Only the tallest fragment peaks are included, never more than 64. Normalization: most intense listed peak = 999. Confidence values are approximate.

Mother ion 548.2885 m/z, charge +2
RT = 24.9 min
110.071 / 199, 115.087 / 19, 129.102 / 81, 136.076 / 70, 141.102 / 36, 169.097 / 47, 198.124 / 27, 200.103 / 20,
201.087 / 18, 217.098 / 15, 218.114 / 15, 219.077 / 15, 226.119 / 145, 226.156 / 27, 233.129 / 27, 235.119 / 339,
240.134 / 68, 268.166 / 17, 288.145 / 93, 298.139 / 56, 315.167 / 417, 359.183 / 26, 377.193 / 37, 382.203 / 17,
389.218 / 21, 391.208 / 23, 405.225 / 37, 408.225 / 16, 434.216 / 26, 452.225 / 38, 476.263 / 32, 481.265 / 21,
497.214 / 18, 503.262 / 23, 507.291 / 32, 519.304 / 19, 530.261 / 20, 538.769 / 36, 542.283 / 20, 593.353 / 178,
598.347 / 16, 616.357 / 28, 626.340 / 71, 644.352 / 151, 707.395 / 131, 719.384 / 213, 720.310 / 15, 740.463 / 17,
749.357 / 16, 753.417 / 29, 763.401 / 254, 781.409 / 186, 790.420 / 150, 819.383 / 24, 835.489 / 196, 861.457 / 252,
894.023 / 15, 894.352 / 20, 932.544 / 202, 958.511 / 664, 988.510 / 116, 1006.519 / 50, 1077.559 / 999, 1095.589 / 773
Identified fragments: [(218.114, "y2"), (315.167, "y3"), (452.225, "y4"), (719.384, "y7"), (790.420, "y8"), (861.457, "y9"), (958.511, "y10"), (235.119, "b2"), (377.193, "b4"), (644.352, "b7"), (781.409, "b8"), (391.208, "b8++"), (1006.519, "b10"), (200.103, "y2-H2O"), (201.087, "y2-NH3"), (298.139, "y3-NH3"), (434.216, "y4-H2O"), (288.145, "b3-H2O"), (359.183, "b4-H2O"), (626.340, "b7-H2O"), (763.401, "b8-H2O"), (382.203, "b8-H2O++"), (988.510, "b10-H2O"), (616.357, "a7"), (753.417, "a8"), (141.102, "int PA-CO"), (169.097, "int PA"), (198.124, "int PQ-CO"), (226.119, "int PQ"), (240.134, "int PAA"), (268.166, "int PAV"), (405.225, "int PAVH"), (408.225, "int PAAPA"), (507.291, "int PAAPAV"), (110.071, "imm(H)")]
Peptide call: HPAAPAVHPQA (confidence 99%)
Modified residues: none
Cleavages seen: 8 of 10
Order not fixed by the main ion series: P5-V7

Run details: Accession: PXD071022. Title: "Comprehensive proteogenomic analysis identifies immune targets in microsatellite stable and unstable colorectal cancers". The sample originates from Homo sapiens. Experimental condition: material: primary tumor tissue (colon); clinical group: colorectal adenocarcinoma; extract: HLA class I peptides (W6/32 immunoprecipitation). No protease digestion was performed before the peptides were measured. The measurements were made on Orbitrap Ascend.